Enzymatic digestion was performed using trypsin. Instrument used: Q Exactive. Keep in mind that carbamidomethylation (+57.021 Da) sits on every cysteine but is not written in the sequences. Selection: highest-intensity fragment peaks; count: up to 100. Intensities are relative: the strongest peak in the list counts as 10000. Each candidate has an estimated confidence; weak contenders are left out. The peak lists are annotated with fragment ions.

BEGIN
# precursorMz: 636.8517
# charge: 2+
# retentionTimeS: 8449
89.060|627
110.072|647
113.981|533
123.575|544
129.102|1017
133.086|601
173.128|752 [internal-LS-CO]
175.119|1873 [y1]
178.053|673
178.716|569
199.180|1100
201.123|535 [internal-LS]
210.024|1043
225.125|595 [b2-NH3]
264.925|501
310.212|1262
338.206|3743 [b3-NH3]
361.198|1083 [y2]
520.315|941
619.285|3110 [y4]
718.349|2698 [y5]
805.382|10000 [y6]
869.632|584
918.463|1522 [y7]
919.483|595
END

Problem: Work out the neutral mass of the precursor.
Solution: Multiplying (m/z − 1.00728) by 2 gives a neutral mass of 1271.689 Da.

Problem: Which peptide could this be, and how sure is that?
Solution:
- QLLLSVEEWR (prob. 0.99)

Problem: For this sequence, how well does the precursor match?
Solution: The theoretical m/z is 636.8510, which gives an error of +1.1 ppm.

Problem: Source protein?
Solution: Uncharacterized protein (LtaPh_1612200, A0A640KCQ4, Leishmania tarentolae), residues 1095 to 1104.